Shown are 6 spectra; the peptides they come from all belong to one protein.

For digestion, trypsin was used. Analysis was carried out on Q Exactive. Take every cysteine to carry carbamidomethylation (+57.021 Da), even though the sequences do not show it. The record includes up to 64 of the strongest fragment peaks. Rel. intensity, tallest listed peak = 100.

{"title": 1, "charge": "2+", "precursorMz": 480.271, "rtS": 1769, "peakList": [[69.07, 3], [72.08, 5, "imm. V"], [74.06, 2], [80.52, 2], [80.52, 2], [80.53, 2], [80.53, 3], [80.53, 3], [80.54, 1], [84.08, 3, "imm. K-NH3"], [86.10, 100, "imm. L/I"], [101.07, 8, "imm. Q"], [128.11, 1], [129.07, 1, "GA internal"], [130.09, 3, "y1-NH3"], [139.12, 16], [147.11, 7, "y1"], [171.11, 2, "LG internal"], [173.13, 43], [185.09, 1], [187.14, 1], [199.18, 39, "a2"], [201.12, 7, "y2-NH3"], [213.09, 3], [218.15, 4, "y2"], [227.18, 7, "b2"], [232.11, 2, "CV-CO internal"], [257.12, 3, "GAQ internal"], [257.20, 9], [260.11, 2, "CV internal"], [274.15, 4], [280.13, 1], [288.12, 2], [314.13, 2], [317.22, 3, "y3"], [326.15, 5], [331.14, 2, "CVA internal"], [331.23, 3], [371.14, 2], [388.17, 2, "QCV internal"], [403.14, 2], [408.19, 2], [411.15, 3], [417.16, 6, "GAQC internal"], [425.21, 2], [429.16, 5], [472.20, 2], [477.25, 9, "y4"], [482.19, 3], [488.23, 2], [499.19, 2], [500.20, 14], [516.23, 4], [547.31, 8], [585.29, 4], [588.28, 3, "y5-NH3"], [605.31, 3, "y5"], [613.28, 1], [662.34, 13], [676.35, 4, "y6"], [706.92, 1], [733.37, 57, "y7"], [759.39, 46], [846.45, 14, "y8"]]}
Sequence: ILGAQCVAK
Probability: 0.99
Probable second peptide in the scan: TVPDTDAIK, charge 2, m/z 480.26; its peaks: y3 = 331.23; y5 = 547.31; y6 = 662.34; y7 = 759.39

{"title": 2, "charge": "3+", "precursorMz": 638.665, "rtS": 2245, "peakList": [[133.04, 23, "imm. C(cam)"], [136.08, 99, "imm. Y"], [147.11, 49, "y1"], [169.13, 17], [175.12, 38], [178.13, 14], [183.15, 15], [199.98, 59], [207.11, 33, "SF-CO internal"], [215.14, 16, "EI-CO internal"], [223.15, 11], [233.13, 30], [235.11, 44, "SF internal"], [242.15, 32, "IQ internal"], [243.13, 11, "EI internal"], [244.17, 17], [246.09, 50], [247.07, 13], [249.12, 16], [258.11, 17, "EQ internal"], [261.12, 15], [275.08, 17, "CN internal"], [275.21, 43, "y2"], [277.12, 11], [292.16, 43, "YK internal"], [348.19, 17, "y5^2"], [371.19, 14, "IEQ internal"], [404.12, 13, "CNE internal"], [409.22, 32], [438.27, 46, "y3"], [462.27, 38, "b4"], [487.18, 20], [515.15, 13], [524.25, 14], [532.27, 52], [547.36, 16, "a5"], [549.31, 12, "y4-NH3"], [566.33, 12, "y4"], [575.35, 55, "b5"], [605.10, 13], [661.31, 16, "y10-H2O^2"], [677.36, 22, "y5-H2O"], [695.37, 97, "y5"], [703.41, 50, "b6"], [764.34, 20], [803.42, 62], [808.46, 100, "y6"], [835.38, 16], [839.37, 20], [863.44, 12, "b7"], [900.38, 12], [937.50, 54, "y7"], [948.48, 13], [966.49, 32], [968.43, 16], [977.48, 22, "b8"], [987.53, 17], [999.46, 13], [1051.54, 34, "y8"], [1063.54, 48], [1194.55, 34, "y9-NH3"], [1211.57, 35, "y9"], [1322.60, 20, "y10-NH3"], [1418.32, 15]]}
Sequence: KVSFIQCNEIEQYKK
Probability: 0.99

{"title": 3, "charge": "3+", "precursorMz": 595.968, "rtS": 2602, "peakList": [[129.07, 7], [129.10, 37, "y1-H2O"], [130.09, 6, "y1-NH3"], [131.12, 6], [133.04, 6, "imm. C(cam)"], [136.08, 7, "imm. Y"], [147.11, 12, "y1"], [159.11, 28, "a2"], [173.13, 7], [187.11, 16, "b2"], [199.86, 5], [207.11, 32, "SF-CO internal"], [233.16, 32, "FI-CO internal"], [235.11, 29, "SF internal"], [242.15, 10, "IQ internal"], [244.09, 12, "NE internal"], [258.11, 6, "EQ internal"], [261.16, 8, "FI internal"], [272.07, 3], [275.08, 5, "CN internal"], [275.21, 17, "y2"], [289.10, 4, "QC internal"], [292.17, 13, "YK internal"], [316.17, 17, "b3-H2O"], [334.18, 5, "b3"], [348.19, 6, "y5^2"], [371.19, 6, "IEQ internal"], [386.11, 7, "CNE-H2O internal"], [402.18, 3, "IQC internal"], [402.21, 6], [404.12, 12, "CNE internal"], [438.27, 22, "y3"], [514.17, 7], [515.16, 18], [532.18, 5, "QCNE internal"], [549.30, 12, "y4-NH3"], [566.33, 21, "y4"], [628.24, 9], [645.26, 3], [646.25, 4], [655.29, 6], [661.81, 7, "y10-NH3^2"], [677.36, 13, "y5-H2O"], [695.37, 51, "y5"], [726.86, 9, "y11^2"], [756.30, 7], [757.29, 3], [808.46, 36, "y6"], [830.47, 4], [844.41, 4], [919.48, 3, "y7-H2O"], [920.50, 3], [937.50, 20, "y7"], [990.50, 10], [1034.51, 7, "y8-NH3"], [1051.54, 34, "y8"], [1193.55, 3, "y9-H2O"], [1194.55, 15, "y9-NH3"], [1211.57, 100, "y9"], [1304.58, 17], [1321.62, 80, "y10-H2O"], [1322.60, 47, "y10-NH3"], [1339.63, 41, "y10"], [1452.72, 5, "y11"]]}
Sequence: VSFIQCNEIEQYKK
Probability: 0.99

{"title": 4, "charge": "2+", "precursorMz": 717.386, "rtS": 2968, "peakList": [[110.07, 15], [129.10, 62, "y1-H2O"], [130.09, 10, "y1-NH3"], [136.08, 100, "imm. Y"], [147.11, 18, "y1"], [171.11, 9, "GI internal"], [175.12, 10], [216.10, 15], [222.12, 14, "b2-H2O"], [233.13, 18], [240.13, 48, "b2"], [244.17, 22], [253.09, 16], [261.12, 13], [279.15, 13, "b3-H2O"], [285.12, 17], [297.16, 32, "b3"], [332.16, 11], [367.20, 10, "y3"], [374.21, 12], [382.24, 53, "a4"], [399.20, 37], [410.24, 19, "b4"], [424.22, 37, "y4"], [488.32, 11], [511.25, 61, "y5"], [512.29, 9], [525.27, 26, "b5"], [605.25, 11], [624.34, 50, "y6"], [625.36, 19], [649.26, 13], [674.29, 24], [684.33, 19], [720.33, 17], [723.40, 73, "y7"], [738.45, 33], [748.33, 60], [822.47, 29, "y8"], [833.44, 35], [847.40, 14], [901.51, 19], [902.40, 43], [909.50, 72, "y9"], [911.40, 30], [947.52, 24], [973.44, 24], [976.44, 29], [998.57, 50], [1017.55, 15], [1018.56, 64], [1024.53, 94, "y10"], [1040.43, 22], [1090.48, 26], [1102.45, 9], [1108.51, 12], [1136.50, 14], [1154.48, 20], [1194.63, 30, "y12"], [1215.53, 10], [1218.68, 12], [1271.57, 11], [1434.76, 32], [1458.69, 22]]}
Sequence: [Gln->pyro-Glu]-QKGIDSVVLSGGYK
Probability: 0.99
Probable second peptide in the scan: DRM[Oxidation]ETVYENPYILIHDK, charge 3, m/z 718.02; its peaks: y3 = 399.20; y5 = 625.36; b5 = 649.26; y6 = 738.45; b6 = 748.33; b7 = 911.40; y8 = 998.57; b8 = 1040.43; b9 = 1154.48

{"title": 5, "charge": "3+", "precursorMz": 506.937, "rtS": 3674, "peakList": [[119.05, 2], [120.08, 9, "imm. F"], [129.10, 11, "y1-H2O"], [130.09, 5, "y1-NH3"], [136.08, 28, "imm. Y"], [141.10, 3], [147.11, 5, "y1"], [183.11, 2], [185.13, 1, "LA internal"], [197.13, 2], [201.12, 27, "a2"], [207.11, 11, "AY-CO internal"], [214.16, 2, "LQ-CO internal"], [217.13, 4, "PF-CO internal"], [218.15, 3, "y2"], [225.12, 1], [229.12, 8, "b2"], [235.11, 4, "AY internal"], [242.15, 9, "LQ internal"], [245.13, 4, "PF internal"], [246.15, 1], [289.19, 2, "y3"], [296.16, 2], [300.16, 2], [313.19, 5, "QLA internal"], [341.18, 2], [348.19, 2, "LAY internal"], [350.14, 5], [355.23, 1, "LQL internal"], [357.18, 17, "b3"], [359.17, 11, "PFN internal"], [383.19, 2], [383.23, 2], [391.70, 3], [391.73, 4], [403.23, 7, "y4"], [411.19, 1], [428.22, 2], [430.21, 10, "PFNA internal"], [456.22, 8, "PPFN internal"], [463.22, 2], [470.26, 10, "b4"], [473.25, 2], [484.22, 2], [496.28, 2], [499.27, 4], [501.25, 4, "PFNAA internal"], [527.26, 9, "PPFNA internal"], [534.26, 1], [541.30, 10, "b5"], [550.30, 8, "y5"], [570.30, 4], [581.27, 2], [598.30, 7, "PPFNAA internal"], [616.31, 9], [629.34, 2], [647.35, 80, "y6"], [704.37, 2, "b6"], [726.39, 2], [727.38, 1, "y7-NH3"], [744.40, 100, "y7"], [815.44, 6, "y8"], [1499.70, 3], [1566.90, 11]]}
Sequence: DLQLAYAPPFNAAK
Probability: 0.99

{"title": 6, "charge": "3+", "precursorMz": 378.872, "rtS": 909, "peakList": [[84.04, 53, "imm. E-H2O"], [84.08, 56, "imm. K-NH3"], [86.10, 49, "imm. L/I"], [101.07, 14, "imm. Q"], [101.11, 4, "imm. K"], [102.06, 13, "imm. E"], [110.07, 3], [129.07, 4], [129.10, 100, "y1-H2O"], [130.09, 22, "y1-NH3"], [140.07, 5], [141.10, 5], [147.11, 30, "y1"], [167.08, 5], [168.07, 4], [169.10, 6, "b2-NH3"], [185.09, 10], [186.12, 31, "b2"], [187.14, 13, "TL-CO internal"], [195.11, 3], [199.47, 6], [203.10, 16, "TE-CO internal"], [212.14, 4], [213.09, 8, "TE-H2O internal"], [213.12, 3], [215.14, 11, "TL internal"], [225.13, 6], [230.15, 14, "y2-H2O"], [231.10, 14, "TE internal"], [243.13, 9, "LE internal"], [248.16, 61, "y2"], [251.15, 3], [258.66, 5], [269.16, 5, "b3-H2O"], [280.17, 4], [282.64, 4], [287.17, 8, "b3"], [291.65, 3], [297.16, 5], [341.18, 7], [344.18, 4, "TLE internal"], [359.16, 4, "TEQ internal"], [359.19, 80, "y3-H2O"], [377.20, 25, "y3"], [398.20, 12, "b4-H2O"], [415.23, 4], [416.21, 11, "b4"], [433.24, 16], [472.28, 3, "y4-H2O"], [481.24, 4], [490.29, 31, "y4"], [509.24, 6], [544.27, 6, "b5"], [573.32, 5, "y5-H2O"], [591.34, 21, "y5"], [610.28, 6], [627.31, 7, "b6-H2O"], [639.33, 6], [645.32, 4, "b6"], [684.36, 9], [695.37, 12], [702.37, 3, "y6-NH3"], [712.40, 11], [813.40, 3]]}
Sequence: GKTEQTLETK
Probability: 0.99

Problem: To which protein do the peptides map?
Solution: Pyridine nucleotide-disulfide oxidoreductase (FUT82_17000, A0A0B7GSM5, Treponema phagedenis).

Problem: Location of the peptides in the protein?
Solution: ILGAQCVAK (382-390), DLQLAYAPPFNAAK (415-428), KVSFIQCNEIEQYKK (445-459), VSFIQCNEIEQYKK (446-459), QKGIDSVVLSGGYK (520-533), GKTEQTLETK (641-650).

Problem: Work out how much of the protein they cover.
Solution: That is 62 of 808 residues, so 8%.